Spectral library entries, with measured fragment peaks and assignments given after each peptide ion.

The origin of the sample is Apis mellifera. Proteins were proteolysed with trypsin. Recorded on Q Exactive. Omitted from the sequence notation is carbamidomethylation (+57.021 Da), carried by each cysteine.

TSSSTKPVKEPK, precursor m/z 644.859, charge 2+
115.087	7	?
116.071	8	?
128.107	3	?
129.066	4	?
129.102	58	y1-H2O
143.082	9	?
147.113	18	y1
161.092	18	a2
169.133	7	int PV-CO
171.076	10	b2-H2O
173.129	3	?
181.097	3	?
189.087	13	b2
197.129	4	int PV
200.269	33	?
209.092	4	?
212.139	4	int TK-H2O
226.118	8	?
226.155	25	y2-H2O
230.150	15	int TK
240.097	9	?
244.166	100	y2
258.108	11	b3-H2O
259.164	5	?
281.159	3	?
325.222	13	int KPV
327.129	9	?
345.139	9	b4-H2O
355.198	27	y3-H2O
385.210	4	?
410.166	4	?
428.178	9	?
436.259	15	?
446.186	5	b5-H2O
454.267	38	int PVKE
469.208	3	?
501.303	4	y4
550.817	12	y10^2
582.362	10	y5-H2O
592.298	6	b6
635.844	4	p-H2O^2
637.313	3	?
679.412	3	y6-H2O
683.401	4	?
697.293	5	?
697.423	82	y6
747.394	6	?
788.416	6	b8
825.511	16	y7
839.454	4	?
857.455	12	?
906.446	4	?
916.509	6	b9
926.557	7	y8
931.465	23	?
981.475	3	?
1009.515	4	?
1013.582	13	y9
1027.552	26	b10-H2O
1028.535	4	b10-NH3
1045.548	42	b10
1100.624	15	y10
1187.657	11	y11
1288.712	93	p
Certainty: 99%